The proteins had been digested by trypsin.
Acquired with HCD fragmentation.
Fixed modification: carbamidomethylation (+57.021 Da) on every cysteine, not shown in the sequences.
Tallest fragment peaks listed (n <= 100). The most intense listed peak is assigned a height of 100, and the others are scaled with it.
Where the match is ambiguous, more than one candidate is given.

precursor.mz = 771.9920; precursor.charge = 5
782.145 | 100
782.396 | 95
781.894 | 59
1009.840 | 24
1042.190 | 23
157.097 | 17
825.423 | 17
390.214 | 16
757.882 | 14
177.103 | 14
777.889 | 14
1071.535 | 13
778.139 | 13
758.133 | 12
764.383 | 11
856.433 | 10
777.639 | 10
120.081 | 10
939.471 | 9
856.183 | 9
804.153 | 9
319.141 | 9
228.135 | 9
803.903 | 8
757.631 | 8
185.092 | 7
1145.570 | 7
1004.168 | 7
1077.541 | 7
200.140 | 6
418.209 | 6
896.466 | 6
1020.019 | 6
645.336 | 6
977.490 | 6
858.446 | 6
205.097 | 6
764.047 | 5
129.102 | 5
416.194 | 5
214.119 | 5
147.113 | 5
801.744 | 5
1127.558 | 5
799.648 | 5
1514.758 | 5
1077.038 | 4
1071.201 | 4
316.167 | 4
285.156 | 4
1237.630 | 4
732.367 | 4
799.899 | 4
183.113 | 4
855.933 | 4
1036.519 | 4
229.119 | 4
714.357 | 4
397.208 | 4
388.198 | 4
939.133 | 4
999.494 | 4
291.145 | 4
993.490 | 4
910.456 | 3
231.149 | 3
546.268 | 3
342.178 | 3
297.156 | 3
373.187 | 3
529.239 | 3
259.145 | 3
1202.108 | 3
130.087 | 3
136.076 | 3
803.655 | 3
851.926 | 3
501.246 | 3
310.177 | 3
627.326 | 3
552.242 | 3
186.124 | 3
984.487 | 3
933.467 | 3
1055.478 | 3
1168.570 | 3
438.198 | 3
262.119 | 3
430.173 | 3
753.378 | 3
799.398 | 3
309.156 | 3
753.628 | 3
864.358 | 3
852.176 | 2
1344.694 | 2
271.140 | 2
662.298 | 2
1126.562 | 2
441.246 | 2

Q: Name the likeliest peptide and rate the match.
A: GFGGVQVSPPNENVAIHNPFRPWWERYQPVSYK, probability 0.99

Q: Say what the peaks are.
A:
- 120.081: imm F
- 129.102: y1-H2O
- 130.087: y1-NH3
- 136.076: imm Y
- 147.113: y1
- 177.103: a2
- 205.097: b2
- 214.119: int GGV
- 262.119: b3
- 285.156: int GVQ
- 291.145: a4
- 309.156: int PPN
- 310.177: y2
- 319.141: b4
- 342.178: int GGVQ
- 390.214: a5
- 397.208: y3
- 418.209: b5
- 438.198: int PPNE
- 529.239: b6-NH3
- 546.268: b6
- 552.242: int PPNEN
- 627.326: b7-H2O
- 645.336: b7
- 714.357: b8-H2O
- 732.367: b8
- 764.047: y17+++
- 764.383: y17+++ M+1
- 801.744: y18+++
- 825.423: y19+++
- 858.446: y20+++
- 896.466: y21+++
- 939.471: b25+++
- 977.490: y23+++
- 1009.840: y24+++
- 1020.019: y15++
- 1042.190: y25+++
- 1071.201: y26+++
- 1071.535: y26+++ M+1
- 1077.038: y16++
- 1077.541: y16++ M+1
- 1145.570: y17++
- 1202.108: y18++
- 1237.630: y19++

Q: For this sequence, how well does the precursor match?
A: A theoretical m/z of 771.9887 puts the error at +4.3 ppm.

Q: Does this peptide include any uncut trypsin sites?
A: No cut occurred after R26, so the count is 1.

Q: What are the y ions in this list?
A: y1, y2, y3, y15, y16, y17, y18, y19, y20, y21, y23, y24, y25 and y26.

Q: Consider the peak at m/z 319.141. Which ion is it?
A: It is b4 at m/z 319.141: the first 4 residues (GFGG), charge 1+.